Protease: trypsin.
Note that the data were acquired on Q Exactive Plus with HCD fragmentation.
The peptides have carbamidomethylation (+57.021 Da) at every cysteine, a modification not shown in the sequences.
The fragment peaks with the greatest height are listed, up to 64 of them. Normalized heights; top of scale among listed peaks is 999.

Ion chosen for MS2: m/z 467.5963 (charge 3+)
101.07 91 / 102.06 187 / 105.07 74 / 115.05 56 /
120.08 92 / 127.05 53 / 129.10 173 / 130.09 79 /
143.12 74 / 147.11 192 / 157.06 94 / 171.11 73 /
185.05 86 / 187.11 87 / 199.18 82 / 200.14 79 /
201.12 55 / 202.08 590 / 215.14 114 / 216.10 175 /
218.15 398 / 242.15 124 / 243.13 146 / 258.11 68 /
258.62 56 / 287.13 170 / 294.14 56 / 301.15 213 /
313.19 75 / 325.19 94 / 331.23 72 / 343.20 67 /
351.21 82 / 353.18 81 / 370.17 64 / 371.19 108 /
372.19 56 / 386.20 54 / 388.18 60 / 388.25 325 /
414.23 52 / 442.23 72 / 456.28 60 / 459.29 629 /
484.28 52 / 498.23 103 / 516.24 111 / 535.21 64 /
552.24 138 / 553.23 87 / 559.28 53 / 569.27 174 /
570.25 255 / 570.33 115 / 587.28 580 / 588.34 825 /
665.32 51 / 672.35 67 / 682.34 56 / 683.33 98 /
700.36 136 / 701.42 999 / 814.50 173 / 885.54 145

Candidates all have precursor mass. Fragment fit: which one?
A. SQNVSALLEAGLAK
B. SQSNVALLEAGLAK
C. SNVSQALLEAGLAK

Candidate C.

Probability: 0.99
Annotation:
mz,ion
701.42,y7
588.34,y6
459.29,y5
202.08,b2
587.28,b6
218.15,y2
388.25,y4
570.25,b6-NH3
301.15,b3
147.11,y1
102.06,imm E
216.10,int. SQ
569.27,b6-H2O
814.50,y8
129.10,y1-H2O
287.13,int. SQA
243.13,int. LE
885.54,y9
700.36,b7
242.15,int. AGL
570.33,y6-H2O
215.14,int. LE-CO
516.24,b5
371.19,int. LEAG
498.23,b5-H2O
683.33,b7-NH3
101.07,imm Q
187.11,int. VS
185.05,b2-NH3
351.21,y7^2
200.14,y2-H2O
130.09,y1-NH3
313.19,int. QAL
143.12,int. GL-CO
171.11,int. GL
331.23,y3
258.11,int. EAG
370.17,b4-H2O
388.18,b4
201.12,y2-NH3
386.20,int. VSQA
559.28,a6